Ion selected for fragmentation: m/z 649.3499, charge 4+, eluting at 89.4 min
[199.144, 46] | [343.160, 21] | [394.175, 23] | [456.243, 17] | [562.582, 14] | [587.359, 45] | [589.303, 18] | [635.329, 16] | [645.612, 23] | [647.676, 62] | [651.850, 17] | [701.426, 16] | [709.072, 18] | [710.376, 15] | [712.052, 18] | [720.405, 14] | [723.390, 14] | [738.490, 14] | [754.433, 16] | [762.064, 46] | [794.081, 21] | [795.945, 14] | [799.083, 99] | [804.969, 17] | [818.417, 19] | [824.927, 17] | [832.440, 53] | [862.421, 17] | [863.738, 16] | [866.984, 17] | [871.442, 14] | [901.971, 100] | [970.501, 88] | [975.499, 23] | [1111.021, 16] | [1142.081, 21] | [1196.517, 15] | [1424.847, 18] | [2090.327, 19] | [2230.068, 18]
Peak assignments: 199.14 (b2), 343.16 (int(LDN)), 394.18 (y3), 456.24 (int(LDNI)), 799.08 (y20^3+), 901.97 (y15^2+), 970.50 (y16^2+)
Proposed peptide: VVLDNIHGC[Carbamidomethyl]PLRIMINILQSC[Carbamidomethyl]K via the M+1 peak
Match probability: 0.45
Runners-up: VVLDN[Deamidated]IHGC[Carbamidomethyl]PLRIMINILQSC[Carbamidomethyl]K [0.15]
Measured neutral mass: 2593.370 Da (M+1 peak)

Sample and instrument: Source species: Homo sapiens. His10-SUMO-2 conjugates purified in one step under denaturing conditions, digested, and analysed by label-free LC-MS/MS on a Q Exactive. Conditions of this sample: strain: U2OS; treatment: hydroxyurea; time: 2 h; extract: His10-SUMO-2 conjugate purification (denaturing). Proteins were proteolysed with trypsin. Fragment ions were generated by HCD.